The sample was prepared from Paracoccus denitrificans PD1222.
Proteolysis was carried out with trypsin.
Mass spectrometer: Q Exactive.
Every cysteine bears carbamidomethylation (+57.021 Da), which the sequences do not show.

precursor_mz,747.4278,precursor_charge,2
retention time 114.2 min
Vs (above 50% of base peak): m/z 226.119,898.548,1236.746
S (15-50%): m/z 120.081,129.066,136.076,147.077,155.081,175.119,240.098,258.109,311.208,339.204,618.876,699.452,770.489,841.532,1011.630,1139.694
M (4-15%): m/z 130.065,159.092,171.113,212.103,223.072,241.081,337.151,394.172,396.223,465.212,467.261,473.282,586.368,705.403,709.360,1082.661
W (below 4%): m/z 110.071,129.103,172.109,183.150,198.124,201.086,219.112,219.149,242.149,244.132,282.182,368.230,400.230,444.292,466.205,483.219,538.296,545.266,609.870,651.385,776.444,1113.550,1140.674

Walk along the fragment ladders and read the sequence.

The precursor m/z of 747.4278 at charge 2+ translates to a neutral mass of 1492.841 Da.

y series, reading in from the C-terminus, initial value water plus a proton (19.018):
y1 175.119: +156.101 = R
y(n) 473.282: +298.163 = an open gap
y(n) 586.368: +113.086 = L/I
y(n) 699.452: +113.084 = L/I
y(n) 770.489: +71.037 = A
y(n) 841.532: +71.043 = A
y(n) 898.548: +57.016 = G
y(n) 1011.630: +113.082 = L/I
y(n) 1082.661: +71.031 = A
y(n) 1139.694: +57.033 = G
y(n) 1236.746: +97.052 = P
Last y ion to MH+: 257.10 = tentatively A + W, or C(+57.02) + P, or E + Q, order unknown

b series (read from the N-terminus; start 1.007, a proton):
b2 258.109: +257.102 = tentatively A + W, or C(+57.02) + P, or E + Q, order unknown
b(n) 483.219: +225.110 = tentatively P + Q, order unknown

Reading, N- to C-terminus: [257.102]PGALGAALL[298.163]R (unresolved stretches are given as masses). Each L may be isoleucine.

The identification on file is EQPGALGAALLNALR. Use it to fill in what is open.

EQ accounts for the 257.102 gap (calc. 257.101).
NAL accounts for the 298.163 gap (calc. 298.164).
Calculated mass 1492.836 Da; observed 1492.841 Da.

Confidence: 99%
Peak annotations: GA internal = 129.066, PG internal = 155.081, LG internal = 171.113, y1 = 175.119, QP-CO internal = 198.124, QP internal = 226.119, b2-H2O = 240.098, b2-NH3 = 241.081, GAL internal = 242.149, b2 = 258.109, b3-H2O = 337.151, PGAL internal = 339.204, b4-H2O = 394.172, PGALG internal = 396.223, b5-H2O = 465.212, PGALGA internal = 467.261, y4 = 473.282, b5 = 483.219, y5 = 586.368, y13^2+ = 618.876, y6 = 699.452, y7 = 770.489, y8 = 841.532, y9 = 898.548, y10 = 1011.630, y11 = 1082.661, y12 = 1139.694, y13 = 1236.746